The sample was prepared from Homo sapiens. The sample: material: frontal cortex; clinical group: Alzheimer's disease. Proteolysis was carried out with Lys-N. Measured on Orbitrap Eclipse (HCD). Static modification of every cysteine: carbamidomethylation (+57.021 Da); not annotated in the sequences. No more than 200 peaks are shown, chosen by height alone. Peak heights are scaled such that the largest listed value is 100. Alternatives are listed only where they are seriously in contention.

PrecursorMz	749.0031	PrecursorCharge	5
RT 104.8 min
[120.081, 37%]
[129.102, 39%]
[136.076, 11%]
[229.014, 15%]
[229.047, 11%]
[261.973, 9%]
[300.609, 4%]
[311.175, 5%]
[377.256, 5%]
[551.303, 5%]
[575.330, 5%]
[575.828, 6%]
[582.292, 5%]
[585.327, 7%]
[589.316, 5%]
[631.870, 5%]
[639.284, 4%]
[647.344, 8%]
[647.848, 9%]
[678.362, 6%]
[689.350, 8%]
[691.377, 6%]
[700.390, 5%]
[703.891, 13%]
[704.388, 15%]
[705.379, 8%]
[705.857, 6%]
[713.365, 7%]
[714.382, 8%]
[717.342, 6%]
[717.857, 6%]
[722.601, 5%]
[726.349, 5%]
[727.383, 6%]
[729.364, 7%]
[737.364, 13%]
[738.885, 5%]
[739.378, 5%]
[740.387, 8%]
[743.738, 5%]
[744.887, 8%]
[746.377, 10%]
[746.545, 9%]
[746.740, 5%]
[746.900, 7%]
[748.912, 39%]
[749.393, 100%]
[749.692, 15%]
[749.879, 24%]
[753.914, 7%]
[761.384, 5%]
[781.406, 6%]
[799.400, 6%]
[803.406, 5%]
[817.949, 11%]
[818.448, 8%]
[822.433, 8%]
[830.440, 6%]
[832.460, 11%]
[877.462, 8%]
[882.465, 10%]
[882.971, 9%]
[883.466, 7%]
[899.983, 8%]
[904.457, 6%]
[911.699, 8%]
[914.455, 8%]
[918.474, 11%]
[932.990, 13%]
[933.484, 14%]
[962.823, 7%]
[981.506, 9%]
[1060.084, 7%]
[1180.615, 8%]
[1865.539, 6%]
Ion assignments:
mz,ion
311.175,b3-H2O
582.292,y10-NH3²⁺
647.344,y11²⁺
647.848,y11²⁺ isotope
691.377,b12²⁺
703.891,y12²⁺
704.388,y12²⁺ isotope
817.949,y14²⁺
818.448,y14²⁺ isotope
882.465,y15²⁺
882.971,y15²⁺ isotope
883.466,y15²⁺ 2nd isotope
932.990,b17²⁺
933.484,b17²⁺ isotope
981.506,y8
1180.615,y10
Candidates, best first:
- KAEPDVKKLEDQLQGGQLEEVILQAEHELNLAR [fairly high, 90%]
Molecular formula: C162H270N46O55; Monoisotopic mass: 3739.9745 Da; Precursor error: +1.2 ppm; Intensity explained: 19%; Cleavages seen: 8 of 32; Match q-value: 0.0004; Source protein: NADH dehydrogenase [ubiquinone] 1 alpha subcomplex subunit 5 (NDUFA5, Q16718); Species: Homo sapiens; Precursor neutral mass: 3739.979 Da; Stretches of unproven order: K1-Q12, L13-Q17, E20-V21, Q24-A25, E26-R33